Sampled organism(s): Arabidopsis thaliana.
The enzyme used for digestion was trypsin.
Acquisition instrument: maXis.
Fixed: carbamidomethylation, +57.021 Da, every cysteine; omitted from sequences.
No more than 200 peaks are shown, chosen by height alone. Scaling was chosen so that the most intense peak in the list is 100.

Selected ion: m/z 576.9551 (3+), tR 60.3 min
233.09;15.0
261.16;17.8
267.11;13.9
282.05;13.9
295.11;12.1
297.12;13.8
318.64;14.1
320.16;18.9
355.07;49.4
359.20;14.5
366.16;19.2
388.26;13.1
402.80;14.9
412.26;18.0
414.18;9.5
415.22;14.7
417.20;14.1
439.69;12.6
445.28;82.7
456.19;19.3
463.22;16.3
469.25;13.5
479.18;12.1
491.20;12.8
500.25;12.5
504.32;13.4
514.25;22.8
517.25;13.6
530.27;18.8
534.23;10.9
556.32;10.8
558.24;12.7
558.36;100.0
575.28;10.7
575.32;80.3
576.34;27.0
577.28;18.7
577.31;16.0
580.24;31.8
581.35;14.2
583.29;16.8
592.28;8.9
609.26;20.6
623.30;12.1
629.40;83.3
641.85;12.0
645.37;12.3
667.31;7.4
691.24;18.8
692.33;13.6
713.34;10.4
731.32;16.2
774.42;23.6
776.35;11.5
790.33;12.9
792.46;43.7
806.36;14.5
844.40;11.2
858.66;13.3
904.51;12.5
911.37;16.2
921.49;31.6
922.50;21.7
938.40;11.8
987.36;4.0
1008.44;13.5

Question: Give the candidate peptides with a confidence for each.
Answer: YMVDAIDEYAIGQLK (confidence 0.99)

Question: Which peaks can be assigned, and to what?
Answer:
| m/z | ion |
|---|---|
| 267.11 | a2 |
| 295.11 | b2 |
| 412.26 | int IGQL |
| 445.28 | y4 |
| 479.18 | int DEYA |
| 491.20 | b4-H2O |
| 558.36 | y5 |
| 575.32 | y10 2+ |
| 580.24 | b5 |
| 629.40 | y6 |
| 790.33 | b7-H2O |
| 792.46 | y7 |
| 921.49 | y8 |
| 922.50 | y8 M+1 |

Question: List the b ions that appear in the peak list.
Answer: b2 and b5.

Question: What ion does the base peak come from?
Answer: The identity of the m/z 558.36 peak is y5: the last 5 residues (IGQLK), charge 1+.

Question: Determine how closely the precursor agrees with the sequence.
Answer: m/z (calc) = 576.9553; error = -0.3 ppm.

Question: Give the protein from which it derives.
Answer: Heat shock protein 90-2 (HSP90-2, P55737), residues 491 to 505 (other genes whose proteins hold it: 11).